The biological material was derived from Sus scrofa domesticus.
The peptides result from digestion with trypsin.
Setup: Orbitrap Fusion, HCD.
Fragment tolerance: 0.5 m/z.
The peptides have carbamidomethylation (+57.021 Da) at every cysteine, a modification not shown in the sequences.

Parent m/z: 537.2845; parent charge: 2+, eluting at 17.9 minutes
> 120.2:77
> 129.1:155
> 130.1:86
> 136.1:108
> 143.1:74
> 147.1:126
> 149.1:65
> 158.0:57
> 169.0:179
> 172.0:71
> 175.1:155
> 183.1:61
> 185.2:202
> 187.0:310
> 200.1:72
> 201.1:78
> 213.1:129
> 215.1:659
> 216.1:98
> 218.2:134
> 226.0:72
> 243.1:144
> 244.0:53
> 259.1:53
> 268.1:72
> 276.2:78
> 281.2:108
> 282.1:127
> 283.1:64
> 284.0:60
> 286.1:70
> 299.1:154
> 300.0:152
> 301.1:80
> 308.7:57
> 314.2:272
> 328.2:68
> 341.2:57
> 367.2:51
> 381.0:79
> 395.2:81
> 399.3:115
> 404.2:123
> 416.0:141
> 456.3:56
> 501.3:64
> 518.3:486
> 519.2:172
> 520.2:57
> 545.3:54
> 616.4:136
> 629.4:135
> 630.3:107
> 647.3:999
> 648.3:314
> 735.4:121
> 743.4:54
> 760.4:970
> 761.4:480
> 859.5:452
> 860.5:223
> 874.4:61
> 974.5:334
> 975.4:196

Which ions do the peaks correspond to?
158.0 -> y1-NH3; 175.1 -> y1; 187.0 -> a2; 215.1 -> b2; 259.1 -> y2-NH3; 276.2 -> y2; 286.1 -> a3; 314.2 -> b3; 399.3 -> a4; 404.2 -> y3; 501.3 -> y4-NH3; 518.3 -> y4; 519.2 -> y4 iso1; 629.4 -> y5-H2O; 647.3 -> y5; 648.3 -> y5 iso1; 743.4 -> y6-NH3; 760.4 -> y6; 761.4 -> y6 iso1; 859.5 -> y7; 860.5 -> y7 iso1; 974.5 -> y8; 975.4 -> y8 iso1

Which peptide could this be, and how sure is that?
* VDVLENQTR (99%)

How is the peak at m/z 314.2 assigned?
m/z 314.2, ion b3, the first 3 residues (VDV), charge 1+.